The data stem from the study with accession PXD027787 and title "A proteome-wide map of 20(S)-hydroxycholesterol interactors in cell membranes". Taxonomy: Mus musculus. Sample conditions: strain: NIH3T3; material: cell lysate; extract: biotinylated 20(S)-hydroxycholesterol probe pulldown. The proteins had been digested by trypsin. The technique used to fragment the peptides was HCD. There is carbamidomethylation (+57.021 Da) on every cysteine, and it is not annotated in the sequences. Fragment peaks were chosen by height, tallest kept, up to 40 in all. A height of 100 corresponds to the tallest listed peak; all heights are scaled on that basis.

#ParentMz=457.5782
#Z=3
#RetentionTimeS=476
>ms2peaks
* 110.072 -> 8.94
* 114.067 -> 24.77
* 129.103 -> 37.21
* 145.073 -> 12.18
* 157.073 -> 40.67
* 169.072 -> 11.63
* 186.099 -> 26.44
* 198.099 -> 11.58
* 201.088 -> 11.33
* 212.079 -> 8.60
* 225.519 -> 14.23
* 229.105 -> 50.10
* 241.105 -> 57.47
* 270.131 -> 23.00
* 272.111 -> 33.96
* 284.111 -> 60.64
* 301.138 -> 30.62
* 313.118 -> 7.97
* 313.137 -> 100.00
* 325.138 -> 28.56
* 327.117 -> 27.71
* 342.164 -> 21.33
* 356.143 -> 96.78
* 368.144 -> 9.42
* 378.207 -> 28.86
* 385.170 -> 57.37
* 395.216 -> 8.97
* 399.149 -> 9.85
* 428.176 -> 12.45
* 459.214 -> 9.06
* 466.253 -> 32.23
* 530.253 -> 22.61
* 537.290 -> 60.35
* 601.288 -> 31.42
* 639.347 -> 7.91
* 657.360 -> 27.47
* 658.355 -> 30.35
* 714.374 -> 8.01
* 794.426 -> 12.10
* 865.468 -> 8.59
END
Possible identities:
#1 KAEIAGSIAAHM(ox)R (90%)
PTMs: oxidation on M12 | Monoisotopic mass: 1369.7136 Da | Mass error: -0.6 ppm | Matched intensity: 21% | Bonds covered: 4 of 12 | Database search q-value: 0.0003 | Species: Mus musculus | Measured neutral mass: 1369.713 Da | Order not shown by the fragments: K1-S7, H11-R13
Annotation:
mz,ion
110.072,imm. H
395.216,y3-CH4SO
459.214,y3
466.253,y4-CH4SO
530.253,y4
537.290,y5-CH4SO
601.288,y5
639.347,b7-H2O
657.360,b7
714.374,y6
794.426,y8-CH4SO
865.468,y9-CH4SO